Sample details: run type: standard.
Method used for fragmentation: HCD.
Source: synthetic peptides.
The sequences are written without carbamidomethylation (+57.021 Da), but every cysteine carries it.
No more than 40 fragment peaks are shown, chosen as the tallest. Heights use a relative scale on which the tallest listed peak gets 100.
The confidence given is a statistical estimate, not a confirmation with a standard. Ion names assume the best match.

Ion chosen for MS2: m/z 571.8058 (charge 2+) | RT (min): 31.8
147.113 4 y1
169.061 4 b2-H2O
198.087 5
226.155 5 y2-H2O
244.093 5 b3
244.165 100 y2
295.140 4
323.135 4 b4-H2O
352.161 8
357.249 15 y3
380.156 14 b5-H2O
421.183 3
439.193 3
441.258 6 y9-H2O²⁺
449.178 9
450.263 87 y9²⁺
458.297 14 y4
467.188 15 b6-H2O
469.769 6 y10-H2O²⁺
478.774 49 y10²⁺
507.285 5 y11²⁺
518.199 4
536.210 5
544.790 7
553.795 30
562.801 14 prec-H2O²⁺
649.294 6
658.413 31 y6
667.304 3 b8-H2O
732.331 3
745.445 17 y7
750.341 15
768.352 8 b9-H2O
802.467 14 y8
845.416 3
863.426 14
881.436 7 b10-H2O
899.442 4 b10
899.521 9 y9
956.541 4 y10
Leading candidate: EGGPGSSLTLPK, confident, 99%
Modifications: none | Formula: C49H83N13O18 | Calculated mass: 1141.5979 Da | Matched intensity: 79% | Bonds covered: 10 of 11 | Neutral mass: 1141.597 Da | Residues the ladder does not order: S7-L8